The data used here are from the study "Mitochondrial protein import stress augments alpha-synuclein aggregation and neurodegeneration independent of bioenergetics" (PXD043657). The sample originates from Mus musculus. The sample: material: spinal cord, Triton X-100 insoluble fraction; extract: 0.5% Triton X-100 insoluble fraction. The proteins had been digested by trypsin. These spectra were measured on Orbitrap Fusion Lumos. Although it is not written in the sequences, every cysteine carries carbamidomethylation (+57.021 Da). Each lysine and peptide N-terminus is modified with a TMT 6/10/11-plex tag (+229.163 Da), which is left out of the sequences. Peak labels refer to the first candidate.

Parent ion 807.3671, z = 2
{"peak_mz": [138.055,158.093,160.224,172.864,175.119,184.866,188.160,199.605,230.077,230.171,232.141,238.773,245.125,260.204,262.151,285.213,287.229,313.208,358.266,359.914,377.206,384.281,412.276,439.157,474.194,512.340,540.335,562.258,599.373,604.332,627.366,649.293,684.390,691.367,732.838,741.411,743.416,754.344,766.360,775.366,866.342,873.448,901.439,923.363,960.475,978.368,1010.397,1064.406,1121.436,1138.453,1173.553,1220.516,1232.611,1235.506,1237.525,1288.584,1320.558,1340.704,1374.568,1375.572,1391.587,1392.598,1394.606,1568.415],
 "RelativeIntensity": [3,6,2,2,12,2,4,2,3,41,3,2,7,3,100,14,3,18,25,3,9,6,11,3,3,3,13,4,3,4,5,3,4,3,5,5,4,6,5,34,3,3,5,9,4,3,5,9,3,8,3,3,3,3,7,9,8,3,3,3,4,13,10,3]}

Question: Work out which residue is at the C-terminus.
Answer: It is arginine (R).

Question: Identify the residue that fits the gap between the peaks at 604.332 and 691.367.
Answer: The peaks are 87.035 apart, matching serine (S) with residue mass 87.032.

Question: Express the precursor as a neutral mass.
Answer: A neutral mass of 1612.720 Da follows from (m/z − 1.00728) × 2.

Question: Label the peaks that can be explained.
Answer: 175.12 = y1 +R, 262.15 = y2 +S, 562.26 = y5 +AND, 649.29 = y6 +S, 866.34 = y8 +GC, 923.36 = y9 +G, 1010.40 = y10 +S, 1138.45 = y11 +Q, 1237.53 = y12 +V, 377.21 = b1 +M(ox), 604.33 = b3 +VQ, 691.37 = b4 +S, 158.09 = y1-NH3, 245.13 = y2-NH3, 474.19 = y4-NH3, 1121.44 = y11-NH3, 412.28 = b2-CH4SO, 540.34 = b3-CH4SO, 627.37 = b4-CH4SO, 684.39 = b5-CH4SO, 741.41 = b6-CH4SO, 901.44 = b7-CH4SO, 1173.55 = b10-CH4SO, 1220.52 = b10-NH3, 1288.58 = b11-CH4SO, 775.37 = p-CH4SO++, 230.17 = cleaved tag

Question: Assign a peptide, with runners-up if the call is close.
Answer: M(ox)VQSGGCSANDSR, 0.99

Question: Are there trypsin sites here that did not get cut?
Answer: It has none.

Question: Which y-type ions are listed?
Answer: y1, y2, y5, y6, y8, y9, y10, y11 and y12.

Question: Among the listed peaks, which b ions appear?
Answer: b1, b3 and b4.